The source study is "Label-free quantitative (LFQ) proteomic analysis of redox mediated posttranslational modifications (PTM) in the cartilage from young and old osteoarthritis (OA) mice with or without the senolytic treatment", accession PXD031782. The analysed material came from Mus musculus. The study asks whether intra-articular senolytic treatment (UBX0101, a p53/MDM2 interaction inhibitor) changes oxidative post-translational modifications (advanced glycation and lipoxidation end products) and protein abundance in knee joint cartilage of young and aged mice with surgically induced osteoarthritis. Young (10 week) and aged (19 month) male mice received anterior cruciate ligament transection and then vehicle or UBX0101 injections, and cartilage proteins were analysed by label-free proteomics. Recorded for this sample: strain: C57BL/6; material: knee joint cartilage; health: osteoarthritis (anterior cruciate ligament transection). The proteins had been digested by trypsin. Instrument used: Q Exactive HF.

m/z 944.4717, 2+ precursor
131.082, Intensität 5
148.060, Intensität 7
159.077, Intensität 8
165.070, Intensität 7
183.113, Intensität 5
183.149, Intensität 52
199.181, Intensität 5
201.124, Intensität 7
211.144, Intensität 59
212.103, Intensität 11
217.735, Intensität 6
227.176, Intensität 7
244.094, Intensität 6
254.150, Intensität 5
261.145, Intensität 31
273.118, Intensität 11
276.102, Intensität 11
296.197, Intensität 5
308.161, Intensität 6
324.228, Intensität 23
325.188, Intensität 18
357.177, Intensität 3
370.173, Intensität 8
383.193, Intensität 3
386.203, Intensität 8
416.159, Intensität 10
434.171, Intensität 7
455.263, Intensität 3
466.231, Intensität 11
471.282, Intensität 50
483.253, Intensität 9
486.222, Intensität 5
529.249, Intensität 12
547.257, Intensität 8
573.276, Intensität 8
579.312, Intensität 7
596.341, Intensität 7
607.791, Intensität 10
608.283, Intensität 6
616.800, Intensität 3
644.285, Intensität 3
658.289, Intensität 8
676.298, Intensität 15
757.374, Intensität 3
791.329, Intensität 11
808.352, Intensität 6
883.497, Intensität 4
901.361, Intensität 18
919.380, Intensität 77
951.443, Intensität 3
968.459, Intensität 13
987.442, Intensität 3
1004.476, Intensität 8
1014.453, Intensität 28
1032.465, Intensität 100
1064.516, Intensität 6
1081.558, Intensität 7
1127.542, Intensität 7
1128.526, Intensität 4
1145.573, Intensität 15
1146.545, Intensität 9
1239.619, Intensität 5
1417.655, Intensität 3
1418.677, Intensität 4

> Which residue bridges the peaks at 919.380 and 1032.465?
gap=113.085; residue=leucine or isoleucine (L/I); residue mass=113.084

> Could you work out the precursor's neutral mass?
1886.929 Da, the result of (m/z minus 1.00728) times 2.

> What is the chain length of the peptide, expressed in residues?
17 residues.

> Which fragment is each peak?
148.060: y1 +E
261.145: y2 +L
471.282: y4 +PL
276.102: b2 +M(+15.99)Q
434.171: b4 +GT
547.257: b5 +L
676.298: b6 +E
791.329: b7 +D
919.380: b8 +Q
1032.465: b9 +I
1417.655: b13
212.103: b2-CH4SO
370.173: b4-CH4SO
416.159: b4-H2O
483.253: b5-CH4SO
529.249: b5-H2O
658.289: b6-H2O
901.361: b8-H2O
1014.453: b9-H2O
1081.558: b10-CH4SO
1127.542: b10-H2O
1128.526: b10-NH3
1239.619: b12-CH4SO
1004.476: a9
131.082: int. GT-CO
159.077: int. GT
183.113: int. IS-H2O
183.149: int. PL-CO
199.181: int. II-CO
201.124: int. IS
211.144: int. PL
227.176: int. II
244.094: int. DQ
273.118: int. SAN
324.228: int. PLL
325.188: int. NPL
357.177: int. DQI
386.203: int. ISAN
486.222: int. LEDQ

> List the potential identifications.
M(+15.99)QGTLEDQIISANPLLE, 99%

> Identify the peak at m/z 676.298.
Peak at m/z 676.298, assigned b6: the first 6 residues (MQGTLE), charge 1+.

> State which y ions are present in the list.
y1, y2 and y4.